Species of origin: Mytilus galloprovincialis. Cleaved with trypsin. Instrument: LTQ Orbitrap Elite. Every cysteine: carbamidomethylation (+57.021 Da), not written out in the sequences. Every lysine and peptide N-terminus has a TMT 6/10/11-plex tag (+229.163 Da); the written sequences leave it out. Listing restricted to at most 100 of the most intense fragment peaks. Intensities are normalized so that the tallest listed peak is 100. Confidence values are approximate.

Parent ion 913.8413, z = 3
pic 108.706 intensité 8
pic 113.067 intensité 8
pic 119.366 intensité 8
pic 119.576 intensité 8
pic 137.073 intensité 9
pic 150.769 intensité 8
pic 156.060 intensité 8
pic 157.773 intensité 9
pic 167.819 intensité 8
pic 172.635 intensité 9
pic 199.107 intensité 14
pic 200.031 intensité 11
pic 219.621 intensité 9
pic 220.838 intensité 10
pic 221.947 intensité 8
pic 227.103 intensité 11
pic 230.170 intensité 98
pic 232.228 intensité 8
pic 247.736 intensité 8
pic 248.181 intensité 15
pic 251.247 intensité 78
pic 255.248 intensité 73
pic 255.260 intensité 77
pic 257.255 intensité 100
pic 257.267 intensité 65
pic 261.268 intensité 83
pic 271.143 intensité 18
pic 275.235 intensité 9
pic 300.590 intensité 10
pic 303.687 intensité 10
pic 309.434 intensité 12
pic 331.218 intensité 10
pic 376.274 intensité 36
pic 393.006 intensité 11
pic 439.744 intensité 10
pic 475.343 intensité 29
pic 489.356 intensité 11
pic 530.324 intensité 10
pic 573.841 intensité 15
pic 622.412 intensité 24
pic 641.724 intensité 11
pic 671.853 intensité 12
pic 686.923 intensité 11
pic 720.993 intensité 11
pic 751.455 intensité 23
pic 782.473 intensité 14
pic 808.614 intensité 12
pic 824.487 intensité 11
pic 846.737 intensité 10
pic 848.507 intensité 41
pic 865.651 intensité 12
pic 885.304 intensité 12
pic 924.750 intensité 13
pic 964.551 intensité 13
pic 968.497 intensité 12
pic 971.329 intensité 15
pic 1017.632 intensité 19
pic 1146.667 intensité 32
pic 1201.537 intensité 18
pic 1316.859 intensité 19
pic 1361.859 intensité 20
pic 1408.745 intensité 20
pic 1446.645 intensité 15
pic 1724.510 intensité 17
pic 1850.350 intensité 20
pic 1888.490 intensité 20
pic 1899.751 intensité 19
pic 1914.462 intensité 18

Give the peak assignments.
376.274 y1+
475.343 y2+
622.412 y3+
751.455 y4+
848.507 y5+
331.218 b1+
1017.632 b5+
1146.667 b6+
573.841 b6++
686.923 b8++
230.170 whole tag

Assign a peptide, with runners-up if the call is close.
TSKLEELLM[+15.9949]QDEPEFVK (confidence 0.99)